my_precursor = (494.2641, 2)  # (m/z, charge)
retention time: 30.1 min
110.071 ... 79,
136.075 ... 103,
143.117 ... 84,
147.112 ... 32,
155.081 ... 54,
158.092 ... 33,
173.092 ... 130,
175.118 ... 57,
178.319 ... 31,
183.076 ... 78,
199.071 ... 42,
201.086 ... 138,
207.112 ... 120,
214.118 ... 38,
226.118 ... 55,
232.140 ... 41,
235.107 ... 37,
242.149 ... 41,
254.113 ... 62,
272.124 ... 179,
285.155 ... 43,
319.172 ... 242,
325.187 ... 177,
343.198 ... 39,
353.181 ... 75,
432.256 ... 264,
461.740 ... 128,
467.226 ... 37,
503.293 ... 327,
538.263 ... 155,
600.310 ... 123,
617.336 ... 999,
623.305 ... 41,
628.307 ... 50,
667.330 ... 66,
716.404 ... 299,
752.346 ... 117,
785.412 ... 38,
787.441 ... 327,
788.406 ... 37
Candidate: EAAVNALSGR
Confidence in the match: 99%
Elemental formula: C40H70N14O15; Intensity explained: 73%; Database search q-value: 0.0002; Residues the ladder does not order: E1-A2
Labelled peaks:
y1: 175.12
y2: 232.14
y3: 319.17
y4: 432.26
y5: 503.29
y6: 617.34
y7: 716.40
y8: 787.44
b2: 201.09
b3: 272.12
y1-NH3: 158.09
y6-NH3: 600.31
b2-H2O: 183.08
b3-H2O: 254.11
b4-H2O: 353.18
b5-H2O: 467.23
b6-H2O: 538.26
a2: 173.09
VN internal: 214.12
AAV internal: 242.15
AVN internal: 285.16

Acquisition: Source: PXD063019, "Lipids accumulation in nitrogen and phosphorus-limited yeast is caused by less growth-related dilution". Organisms in this study: Yarrowia lipolytica and Rhodotorula toruloides. Recorded for this sample: strain: IFO0880; material: cells; method: label-free data-dependent acquisition, Orbitrap Fusion Lumos. The sample was digested using trypsin. The fragmentation method was HCD.